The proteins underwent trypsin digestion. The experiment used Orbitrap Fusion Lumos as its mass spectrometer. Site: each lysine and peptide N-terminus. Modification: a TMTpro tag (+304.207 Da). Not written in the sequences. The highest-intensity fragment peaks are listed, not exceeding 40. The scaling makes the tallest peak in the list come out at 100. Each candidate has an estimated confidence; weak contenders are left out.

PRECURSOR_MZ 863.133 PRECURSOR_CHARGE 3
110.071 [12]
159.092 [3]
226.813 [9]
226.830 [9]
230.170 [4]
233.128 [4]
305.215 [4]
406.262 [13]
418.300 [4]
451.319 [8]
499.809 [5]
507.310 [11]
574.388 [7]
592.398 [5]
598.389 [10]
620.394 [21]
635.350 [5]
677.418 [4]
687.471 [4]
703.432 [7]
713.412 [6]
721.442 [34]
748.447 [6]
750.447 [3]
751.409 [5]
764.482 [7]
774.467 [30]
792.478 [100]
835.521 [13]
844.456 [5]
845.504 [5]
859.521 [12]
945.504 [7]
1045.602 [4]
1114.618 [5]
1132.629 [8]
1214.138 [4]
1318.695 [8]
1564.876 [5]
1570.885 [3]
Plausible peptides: {"LGVLGDWSHPYLTMDFK": "near certain, 99%"}
Mods: only the fixed ones; Intensity explained: 27%; Backbone bonds with an ion: 12 of 16; Residues the ladder does not order: G2-V3, G5-D6, P10-L12
Explained peaks:
110.071 [12] "imm(H)"
159.092 [3] "imm(W)"
226.813 [9] "?"
226.830 [9] "?"
230.170 [4] "?"
233.128 [4] "?"
305.215 [4] "whole tag"
406.262 [13] "?"
418.300 [4] "b1"
451.319 [8] "y1"
499.809 [5] "?"
507.310 [11] "?"
574.388 [7] "b3"
592.398 [5] "?"
598.389 [10] "y2"
620.394 [21] "?"
635.350 [5] "b9^2"
677.418 [4] "?"
687.471 [4] "b4"
703.432 [7] "?"
713.412 [6] "y3"
721.442 [34] "?"
748.447 [6] "?"
750.447 [3] "?"
751.409 [5] "?"
764.482 [7] "?"
774.467 [30] "?"
792.478 [100] "?"
835.521 [13] "?"
844.456 [5] "y4"
845.504 [5] "?"
859.521 [12] "b6"
945.504 [7] "y5"
1045.602 [4] "b7"
1114.618 [5] "b8-H2O"
1132.629 [8] "b8"
1214.138 [4] "?"
1318.695 [8] "y8"
1564.876 [5] "?"
1570.885 [3] "?"